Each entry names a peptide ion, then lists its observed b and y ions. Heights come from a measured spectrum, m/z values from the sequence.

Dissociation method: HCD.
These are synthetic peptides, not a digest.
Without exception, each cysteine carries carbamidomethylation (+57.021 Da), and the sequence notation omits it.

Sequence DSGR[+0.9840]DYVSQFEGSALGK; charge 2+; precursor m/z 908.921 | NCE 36
	147.113 ... 120 y(1)
	203.066 ... 200 b(2)
	204.134 ... 710 y(2)
	260.088 ... 60 b(3)
	317.218 ... 460 y(3)
	388.255 ... 390 y(4)
	417.173 ... 110 b(4)
	475.287 ... 230 y(5)
	532.200 ... 120 b(5)
	532.309 ... 710 y(6)
	661.352 ... 380 y(7)
	695.263 ... 30 b(6)
	794.332 ... 20 b(7)
	808.420 ... 470 y(8)
	936.479 ... 130 y(9)
	1023.511 ... 1000 y(10)
	1122.579 ... 360 y(11)
	1285.642 ... 150 y(12)
	1400.669 ... 160 y(13)

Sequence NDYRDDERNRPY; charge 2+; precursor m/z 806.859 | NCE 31
	279.134 ... 20 y(2)
	435.235 ... 170 y(3)
	532.741 ... 10 y(8)++
	549.242 ... 70 b(4)
	610.792 ... 20 y(9)++
	664.269 ... 140 b(5)
	667.795 ... 200 b(10)++
	692.324 ... 1000 y(10)++
	705.379 ... 40 y(5)
	716.322 ... 40 b(11)++
	749.837 ... 90 y(11)++
	779.295 ... 150 b(6)
	834.422 ... 170 y(6)
	908.338 ... 20 b(7)
	949.449 ... 110 y(7)
	1064.476 ... 50 y(8)
	1178.482 ... 60 b(9)

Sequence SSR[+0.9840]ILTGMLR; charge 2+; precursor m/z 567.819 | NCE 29
	175.071 ... 100 b(2)
	175.119 ... 40 y(1)
	288.203 ... 30 y(2)
	332.156 ... 280 b(3)
	345.702 ... 20 y(6)++
	402.244 ... 50 y(7)++
	419.243 ... 30 y(3)
	445.241 ... 90 b(4)
	476.265 ... 300 y(4)
	480.787 ... 30 y(8)++
	577.313 ... 630 y(5)
	690.397 ... 1000 y(6)
	803.481 ... 700 y(7)
	960.566 ... 30 y(8)

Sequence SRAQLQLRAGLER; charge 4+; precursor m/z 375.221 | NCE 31
	158.092 ... 50 b(3)++
	175.119 ... 310 y(1)
	222.122 ... 40 b(4)++
	244.140 ... 200 b(2)
	304.162 ... 80 y(2)
	315.178 ... 220 b(3)
	342.693 ... 60 b(6)++
	351.206 ... 120 y(6)++
	399.235 ... 40 b(7)++
	407.748 ... 1000 y(7)++
	417.246 ... 30 y(3)
	443.236 ... 750 b(4)
	471.778 ... 950 y(8)++
	474.267 ... 130 y(4)
	477.286 ... 20 b(8)++
	528.320 ... 440 y(9)++
	541.315 ... 20 b(10)++
	545.304 ... 220 y(5)
	556.320 ... 140 b(5)
	684.379 ... 100 b(6)
	797.463 ... 40 b(7)

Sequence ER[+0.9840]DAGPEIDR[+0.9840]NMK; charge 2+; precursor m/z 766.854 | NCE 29
	147.113 ... 100 y(1)
	287.135 ... 110 b(2)
	392.196 ... 290 y(3)
	402.162 ... 110 b(3)
	502.247 ... 440 y(8)++
	530.758 ... 110 y(9)++
	549.281 ... 130 y(4)
	623.790 ... 90 y(11)++
	664.308 ... 580 y(5)
	777.392 ... 330 y(6)
	1003.488 ... 1000 y(8)
	1060.509 ... 960 y(9)
	1131.546 ... 360 y(10)
	1246.573 ... 600 y(11)

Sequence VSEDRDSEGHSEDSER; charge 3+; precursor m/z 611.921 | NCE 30
	175.119 ... 150 y(1)
	187.108 ... 40 b(2)
	391.194 ... 150 y(3)
	430.181 ... 180 y(7)++
	458.691 ... 220 y(8)++
	506.221 ... 80 y(4)
	556.734 ... 220 b(10)++
	566.729 ... 170 y(10)++
	600.250 ... 180 b(11)++
	635.263 ... 210 y(5)
	702.305 ... 80 b(6)
	722.295 ... 1000 y(6)
	824.328 ... 150 y(14)++
	830.322 ... 60 b(15)++
	859.354 ... 180 y(7)
	867.844 ... 590 y(15)++
	918.380 ... 200 b(8)
	975.401 ... 430 b(9)

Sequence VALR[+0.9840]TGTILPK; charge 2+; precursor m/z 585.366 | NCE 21
	147.113 ... 30 y(1)
	171.113 ... 240 b(2)
	244.166 ... 690 y(2)
	284.197 ... 250 b(3)
	357.250 ... 210 y(3)
	441.282 ... 210 b(4)
	443.771 ... 90 y(8)++
	470.334 ... 30 y(4)
	500.314 ... 1000 y(9)++
	535.832 ... 190 y(10)++
	542.330 ... 80 b(5)
	571.381 ... 40 y(5)
	628.403 ... 290 y(6)
	700.399 ... 10 b(7)
	729.451 ... 760 y(7)
	813.483 ... 80 b(8)
	886.536 ... 240 y(8)
	926.567 ... 250 b(9)
	999.620 ... 140 y(9)
	1023.620 ... 10 b(10)
	1070.657 ... 20 y(10)

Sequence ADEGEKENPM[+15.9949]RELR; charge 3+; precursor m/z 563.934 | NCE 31
	175.119 ... 114 y(1)
	187.071 ... 670 b(2)
	288.203 ... 489 y(2)
	316.114 ... 102 b(3)
	373.135 ... 45 b(4)
	409.221 ... 68 y(6)++
	417.246 ... 34 y(3)
	466.243 ... 239 y(7)++
	502.178 ... 45 b(5)
	530.764 ... 341 y(8)++
	594.811 ... 466 y(9)++
	659.333 ... 193 y(10)++
	687.843 ... 1000 y(11)++
	701.799 ... 171 b(12)++
	752.365 ... 602 y(12)++
	758.341 ... 11 b(13)++
	759.316 ... 57 b(7)
	809.878 ... 250 y(13)++
	873.358 ... 11 b(8)

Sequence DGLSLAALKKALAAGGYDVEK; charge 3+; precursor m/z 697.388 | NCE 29
	147.113 ... 130 y(1)
	173.056 ... 50 b(2)
	276.155 ... 100 y(2)
	286.140 ... 340 b(3)
	373.172 ... 310 b(4)
	375.224 ... 150 y(3)
	486.256 ... 90 b(5)
	490.251 ... 40 y(4)
	534.824 ... 90 b(11)++
	557.293 ... 120 b(6)
	591.366 ... 120 b(12)++
	611.327 ... 50 y(12)++
	626.885 ... 40 b(13)++
	628.330 ... 50 b(7)
	675.375 ... 50 y(13)++
	710.336 ... 110 y(6)
	731.917 ... 160 y(14)++
	767.357 ... 430 y(7)
	802.954 ... 700 y(16)++
	838.394 ... 610 y(8)
	858.470 ... 210 b(18)++
	859.496 ... 450 y(17)++
	903.012 ... 1000 y(18)++
	909.431 ... 570 y(9)
	972.525 ... 30 b(20)++
	1022.515 ... 210 y(10)
	1093.552 ... 210 y(11)
	1221.647 ... 90 y(12)

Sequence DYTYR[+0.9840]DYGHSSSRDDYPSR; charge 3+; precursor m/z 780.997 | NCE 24
	279.098 ... 231 b(2)
	380.145 ... 341 b(3)
	522.267 ... 297 y(4)
	541.747 ... 132 y(9)++
	585.263 ... 220 y(10)++
	637.294 ... 220 y(5)
	682.303 ... 275 y(12)++
	752.321 ... 66 y(6)
	763.835 ... 692 y(13)++
	821.348 ... 1000 y(14)++
	852.848 ... 165 b(14)++
	899.891 ... 637 y(15)++
	910.361 ... 253 b(15)++
	981.422 ... 439 y(16)++
	1031.946 ... 253 y(17)++
	1172.464 ... 66 b(9)

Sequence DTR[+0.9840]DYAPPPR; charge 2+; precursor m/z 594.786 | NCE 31
	175.119 ... 20 y(1)
	217.082 ... 100 b(2)
	272.172 ... 40 y(2)
	369.224 ... 110 y(3)
	374.167 ... 40 b(3)
	466.277 ... 1000 y(4)
	489.194 ... 40 b(4)
	537.314 ... 320 y(5)
	652.257 ... 10 b(5)
	700.378 ... 220 y(6)
	815.405 ... 330 y(7)
	972.490 ... 20 y(8)

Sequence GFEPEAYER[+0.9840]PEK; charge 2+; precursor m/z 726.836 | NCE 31
	147.113 ... 90 y(1)
	205.097 ... 940 b(2)
	276.155 ... 30 y(2)
	334.140 ... 130 b(3)
	373.208 ... 730 y(3)
	411.703 ... 10 y(6)++
	530.293 ... 130 y(4)
	560.269 ... 1000 y(9)++
	631.272 ... 40 b(6)
	659.336 ... 150 y(5)
	794.336 ... 20 b(7)
	822.399 ... 180 y(6)
	893.436 ... 260 y(7)
	923.378 ... 10 b(8)
	1022.479 ... 100 y(8)
	1119.532 ... 330 y(9)
	1248.574 ... 10 y(10)

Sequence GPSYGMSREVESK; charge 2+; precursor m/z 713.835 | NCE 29
	147.113 ... 210 y(1)
	155.081 ... 160 b(2)
	234.145 ... 830 y(2)
	242.114 ... 240 b(3)
	363.187 ... 180 y(3)
	405.177 ... 40 b(4)
	462.256 ... 50 y(4)
	593.282 ... 310 y(10)++
	636.798 ... 210 y(11)++
	640.782 ... 80 b(12)++
	685.324 ... 290 y(12)++
	747.400 ... 30 y(6)
	834.432 ... 180 y(7)
	836.372 ... 40 b(8)
	1022.494 ... 690 y(9)
	1064.483 ... 270 b(10)
	1185.557 ... 300 y(10)
	1193.526 ... 1000 b(11)
	1272.589 ... 340 y(11)
	1280.558 ... 260 b(12)